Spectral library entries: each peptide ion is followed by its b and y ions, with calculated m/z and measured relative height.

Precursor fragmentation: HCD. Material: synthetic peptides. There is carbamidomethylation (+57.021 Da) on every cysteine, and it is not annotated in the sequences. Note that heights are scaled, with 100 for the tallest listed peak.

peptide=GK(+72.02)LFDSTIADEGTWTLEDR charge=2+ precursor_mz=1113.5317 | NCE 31
175.1190: 27.2 y_1 / 258.1448: 100.0 b_2 / 290.1459: 16.5 y_2 / 371.2289: 59.9 b_3 / 419.1885: 16.3 y_3
518.2973: 2.6 b_4 / 532.2725: 14.4 y_4 / 633.3203: 20.7 y_5 / 633.3243: 20.7 b_5 / 720.3563: 3.6 b_6
821.4039: 1.0 b_7 / 920.4472: 9.4 y_7 / 934.4880: 4.1 b_8 / 977.4687: 22.3 y_8 / 1005.5251: 1.3 b_9
1106.5112: 31.1 y_9 / 1221.5382: 29.2 y_10 / 1249.5947: 3.4 b_11 / 1292.5753: 40.4 y_11 / 1405.6594: 20.8 y_12
1407.6638: 3.3 b_13 / 1506.7070: 10.6 y_13 / 1593.7391: 10.3 y_14 / 1593.7432: 10.3 b_14 / 1708.7660: 4.2 y_15

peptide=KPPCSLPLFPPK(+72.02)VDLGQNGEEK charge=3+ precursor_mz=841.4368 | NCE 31
147.1128: 28.3 y_1 / 203.1026: 2.7 y_3++ / 226.1550: 1.2 b_2 / 276.1554: 11.7 y_2 / 285.6389: 5.1 b_5++
462.2195: 6.6 y_4 / 483.2384: 3.7 b_4 / 569.3099: 2.9 b_10++ / 576.2624: 1.6 y_5 / 617.8363: 1.9 b_11++
693.3490: 19.7 y_12++ / 741.8754: 100.0 y_13++ / 761.3424: 14.2 y_7 / 815.4096: 1.8 y_14++ / 874.4265: 10.7 y_8
909.9948: 2.7 b_16++ / 989.4534: 8.1 y_9 / 1040.5597: 1.0 b_9 / 1088.5219: 25.6 y_10 / 1100.5514: 5.0 y_19++
1149.0778: 6.3 y_20++ / 1234.6653: 4.7 b_11 / 1288.6379: 6.4 y_11 / 1385.6907: 12.2 y_12 / 1482.7434: 11.8 y_13

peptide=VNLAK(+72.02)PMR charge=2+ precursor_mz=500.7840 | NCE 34
175.1190: 30.6 y_1 / 214.1186: 63.6 b_2 / 302.1678: 5.0 y_4++ / 306.1594: 1.6 y_2 / 327.2027: 11.9 b_3
337.6863: 2.5 y_5++ / 394.2284: 3.6 y_6++ / 398.2398: 1.7 b_4 / 403.2122: 63.1 y_3 / 603.3283: 63.5 y_4
674.3654: 100.0 y_5 / 787.4495: 80.7 y_6 / 901.4924: 30.3 y_7

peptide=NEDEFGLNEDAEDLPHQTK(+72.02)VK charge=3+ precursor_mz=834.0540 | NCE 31
147.1128: 74.3 y_1 / 244.0928: 100.0 b_2 / 246.1812: 48.4 y_2 / 338.2054: 4.1 y_5++ / 359.1198: 45.2 b_3
446.2973: 48.3 y_3 / 455.2613: 15.8 y_7++ / 488.1623: 13.4 b_4 / 547.3450: 6.3 y_4 / 635.2308: 0.8 b_5
675.4036: 3.4 y_5 / 692.2522: 6.4 b_6 / 726.8701: 15.1 y_12++ / 805.3363: 6.7 b_7 / 812.4625: 12.5 y_6
848.4128: 24.5 y_14++ / 904.9549: 9.9 y_15++ / 909.5153: 56.3 y_7 / 933.4656: 25.2 y_16++ / 1006.9998: 4.7 y_17++
1022.5993: 6.0 y_8 / 1071.5211: 4.6 y_18++ / 1137.6262: 3.1 y_9 / 1193.5559: 1.9 y_20++ / 1337.7059: 1.2 y_11

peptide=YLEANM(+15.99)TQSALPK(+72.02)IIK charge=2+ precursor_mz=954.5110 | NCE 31
147.1128: 90.1 y_1 / 260.1969: 25.8 y_2 / 277.1547: 51.5 b_2 / 373.2809: 18.7 y_3 / 406.1973: 17.2 b_3
477.2344: 100.0 b_4 / 591.2773: 66.5 b_5 / 670.4498: 54.6 y_5 / 783.5339: 26.3 y_6 / 854.5710: 1.8 y_7
941.6030: 48.2 y_8 / 967.4189: 6.2 b_8 / 1069.6616: 43.4 y_9 / 1125.4882: 3.3 b_10 / 1170.7092: 24.9 y_10
1238.5721: 13.2 b_11 / 1317.7446: 14.5 y_11

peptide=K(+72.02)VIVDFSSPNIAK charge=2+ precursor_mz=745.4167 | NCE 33
147.1128: 26.0 y_1 / 218.1499: 9.6 y_2 / 300.1918: 100.0 b_2 / 331.2340: 11.6 y_3 / 413.2758: 41.0 b_3
445.2769: 4.1 y_4 / 542.3297: 54.6 y_5 / 629.3617: 16.4 y_6 / 716.3937: 21.0 y_7 / 863.4622: 24.1 y_8
948.5037: 3.4 b_8 / 978.4891: 60.9 y_9 / 1077.5575: 57.4 y_10 / 1190.6416: 74.2 y_11 / 1289.7100: 9.8 y_12

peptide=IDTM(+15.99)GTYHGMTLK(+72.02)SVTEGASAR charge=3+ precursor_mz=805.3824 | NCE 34
175.1190: 88.7 y_1 / 229.1183: 26.0 b_2 / 330.1660: 11.2 b_3 / 404.2252: 27.7 y_4 / 461.2467: 46.4 y_5
590.2892: 35.9 y_6 / 691.3369: 78.5 y_7 / 790.4053: 31.9 y_8 / 877.4374: 100.0 y_9 / 1077.5535: 24.8 y_10
1337.5864: 14.6 b_12 / 1422.7257: 11.0 y_13 / 1479.7472: 14.0 y_14

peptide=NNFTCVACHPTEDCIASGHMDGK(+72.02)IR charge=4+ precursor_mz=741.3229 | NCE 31
175.1190: 84.1 y_1 / 229.0931: 100.0 b_2 / 273.1739: 29.3 y_4++ / 288.2030: 25.9 y_2 / 376.1616: 50.5 b_3
464.7371: 36.3 y_7++ / 477.2092: 3.0 b_4 / 493.2478: 18.8 y_8++ / 545.3406: 24.4 y_4 / 620.2856: 7.9 y_16+++
628.8244: 34.3 y_11++ / 660.3675: 42.2 y_5 / 708.8398: 13.7 y_12++ / 719.3154: 4.3 y_18+++ / 736.3083: 8.6 b_6
791.4080: 36.7 y_6 / 807.3454: 5.4 b_7 / 829.3608: 12.4 y_21+++ / 928.4669: 16.8 y_7 / 985.4884: 14.0 y_8
1017.9088: 1.1 b_18++ / 1143.5575: 21.1 y_10 / 1163.5223: 2.1 y_20++

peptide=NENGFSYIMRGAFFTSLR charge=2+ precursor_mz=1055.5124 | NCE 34
175.1190: 100.0 y_1 / 244.0928: 39.9 b_2 / 288.2030: 10.6 y_2 / 375.2350: 9.2 y_3 / 649.2576: 49.7 b_6
898.4781: 31.7 y_8

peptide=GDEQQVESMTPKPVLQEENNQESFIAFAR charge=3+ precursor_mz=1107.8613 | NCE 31
173.0557: 3.5 b_2 / 175.1190: 17.9 y_1 / 246.1561: 7.6 y_2 / 302.0983: 9.0 b_3 / 393.2245: 4.9 y_3
430.1569: 5.5 b_4 / 464.2616: 12.1 y_4 / 558.2155: 9.3 b_5 / 577.3456: 4.8 y_5 / 591.7988: 2.6 y_10++
657.2839: 5.4 b_6 / 713.3415: 2.1 y_12++ / 724.4141: 4.4 y_6 / 786.3264: 1.4 b_7 / 811.4461: 7.6 y_7
841.8921: 3.2 y_14++ / 873.3585: 2.1 b_8 / 884.4327: 3.5 b_16++ / 898.4341: 1.9 y_15++ / 940.4887: 11.0 y_8
948.9540: 4.6 b_17++ / 996.4947: 7.6 y_17++ / 1004.3989: 1.3 b_9 / 1013.4753: 0.8 b_18++ / 1109.0686: 100.0 y_19++
1159.5924: 9.6 y_20++ / 1182.5902: 0.9 y_10 / 1191.5475: 1.8 b_21++ / 1225.1127: 0.6 y_21++ / 1256.0688: 0.6 b_22++
1296.6332: 1.5 y_11 / 1382.6842: 1.8 y_24++ / 1425.6757: 0.3 y_12 / 1554.7183: 0.4 y_13 / 1639.7996: 1.1 b_15

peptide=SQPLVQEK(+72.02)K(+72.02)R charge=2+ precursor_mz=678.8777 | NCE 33
175.1190: 21.5 y_1 / 216.0979: 38.9 b_2 / 313.1506: 3.0 b_3 / 375.2350: 5.6 y_2 / 426.2347: 3.3 b_4
466.2640: 2.9 y_6++ / 571.3324: 56.8 y_8++ / 575.3511: 7.4 y_3 / 704.3937: 13.8 y_4 / 832.4523: 46.9 y_5
931.5207: 52.2 y_6 / 1044.6047: 15.5 y_7 / 1141.6576: 100.0 y_8

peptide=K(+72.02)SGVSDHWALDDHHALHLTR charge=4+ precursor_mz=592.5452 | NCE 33
173.0921: 57.5 b_3++ / 175.1190: 28.0 y_1 / 263.6584: 4.8 y_4++ / 276.1666: 9.6 y_2 / 288.1554: 24.9 b_2
345.1768: 14.2 b_3 / 355.7190: 2.2 y_6++ / 389.2507: 13.6 y_3 / 392.1852: 11.0 b_7++ / 424.2485: 69.6 y_7++
444.2453: 8.9 b_4 / 485.2249: 1.9 b_8++ / 492.7780: 69.6 y_8++ / 520.7434: 2.8 b_9++ / 526.3096: 39.3 y_4
550.2914: 22.7 y_9++ / 553.2500: 2.7 b_14+++ / 574.6255: 14.6 y_14+++ / 576.9290: 2.2 b_15+++ / 607.8049: 8.5 y_10++
612.9678: 2.6 y_15+++ / 634.7990: 2.8 b_11++ / 639.3937: 51.5 y_5 / 641.9785: 17.7 y_16+++ / 646.3043: 10.4 b_6
664.3469: 22.7 y_11++ / 675.0013: 5.6 y_17+++ / 692.3124: 1.8 b_12++ / 694.0084: 38.0 y_18+++ / 699.8655: 57.4 y_12++
710.4308: 100.0 y_6 / 723.0191: 55.5 y_19+++ / 760.8419: 4.9 b_13++ / 783.3632: 19.2 b_7 / 792.9052: 47.0 y_13++
847.4897: 44.4 y_7 / 861.4346: 8.3 y_14++ / 918.9481: 6.0 y_15++ / 962.4641: 15.0 y_16++ / 984.5486: 14.6 y_8
1040.4796: 5.1 b_9 / 1099.5756: 3.4 y_9 / 1214.6025: 5.7 y_10 / 1327.6865: 2.1 y_11 / 1383.6176: 7.0 b_12

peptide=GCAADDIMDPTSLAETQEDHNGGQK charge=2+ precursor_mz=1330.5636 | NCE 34
218.0594: 47.8 b_2 / 289.0965: 81.9 b_3 / 360.1336: 50.3 b_4 / 389.2143: 100.0 y_4 / 475.1606: 44.7 b_5
590.1875: 53.0 b_6 / 703.2715: 46.1 b_7 / 949.3390: 26.1 b_9

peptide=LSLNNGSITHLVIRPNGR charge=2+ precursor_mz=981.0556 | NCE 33
175.1190: 100.0 y_1 / 201.1234: 21.2 b_2 / 443.2361: 86.5 y_4 / 581.8438: 19.4 y_10++ / 681.8906: 16.0 b_13++
681.9019: 16.0 y_12++ / 767.4341: 21.3 y_14++ / 824.4555: 27.2 y_15++ / 880.9976: 23.5 y_16++ / 900.4785: 22.2 b_9
1037.5375: 19.8 b_10 / 1150.6215: 24.2 b_11 / 1162.6803: 16.3 y_10 / 1249.6899: 27.5 b_12 / 1362.7739: 19.1 b_13
1362.7964: 19.1 y_12 / 1518.8751: 19.0 b_14